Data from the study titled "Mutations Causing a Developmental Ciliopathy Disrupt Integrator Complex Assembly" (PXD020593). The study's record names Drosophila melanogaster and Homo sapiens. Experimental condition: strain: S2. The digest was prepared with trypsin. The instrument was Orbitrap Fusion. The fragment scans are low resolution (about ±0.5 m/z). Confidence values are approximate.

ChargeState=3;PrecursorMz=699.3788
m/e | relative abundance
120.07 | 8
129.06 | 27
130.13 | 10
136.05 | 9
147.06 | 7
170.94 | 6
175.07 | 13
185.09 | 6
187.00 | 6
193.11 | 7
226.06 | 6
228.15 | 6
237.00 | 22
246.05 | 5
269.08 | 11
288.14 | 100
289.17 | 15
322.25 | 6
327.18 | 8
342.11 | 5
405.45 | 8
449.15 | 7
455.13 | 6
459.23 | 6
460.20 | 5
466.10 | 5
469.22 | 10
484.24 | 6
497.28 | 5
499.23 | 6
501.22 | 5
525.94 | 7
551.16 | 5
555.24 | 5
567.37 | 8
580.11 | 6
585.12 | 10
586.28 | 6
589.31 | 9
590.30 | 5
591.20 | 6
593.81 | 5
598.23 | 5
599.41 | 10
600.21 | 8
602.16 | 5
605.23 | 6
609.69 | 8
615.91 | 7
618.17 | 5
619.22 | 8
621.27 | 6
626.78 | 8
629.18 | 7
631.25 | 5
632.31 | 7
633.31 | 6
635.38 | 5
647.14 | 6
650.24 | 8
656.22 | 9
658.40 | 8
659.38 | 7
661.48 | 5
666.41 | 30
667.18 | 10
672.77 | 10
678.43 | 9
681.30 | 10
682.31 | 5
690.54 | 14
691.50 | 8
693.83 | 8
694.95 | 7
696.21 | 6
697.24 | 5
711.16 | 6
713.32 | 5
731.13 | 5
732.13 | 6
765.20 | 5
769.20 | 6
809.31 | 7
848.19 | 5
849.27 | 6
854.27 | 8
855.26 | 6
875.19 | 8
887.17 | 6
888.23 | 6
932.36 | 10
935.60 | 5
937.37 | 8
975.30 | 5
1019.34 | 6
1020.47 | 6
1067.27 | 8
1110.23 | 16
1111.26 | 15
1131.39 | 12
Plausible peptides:
* KAHVMEIQLNGGSIEDKVK, very high, 99%
Formula: C90H154N26O29S
Theoretical neutral mass: 2095.1096 Da
Error: +2.4 ppm
Intensity explained: 12%
Bond coverage: 7 of 18
Neutral mass: 2095.115 Da
Explained peaks: 129.06 -> y1-H2O, 147.06 -> y1, 246.05 -> y2, 405.45 -> b7²⁺, 469.22 -> b8²⁺, 567.37 -> b5, 678.43 -> b6-H2O, 696.21 -> b6, 809.31 -> b7, 932.36 -> y9, 937.37 -> b8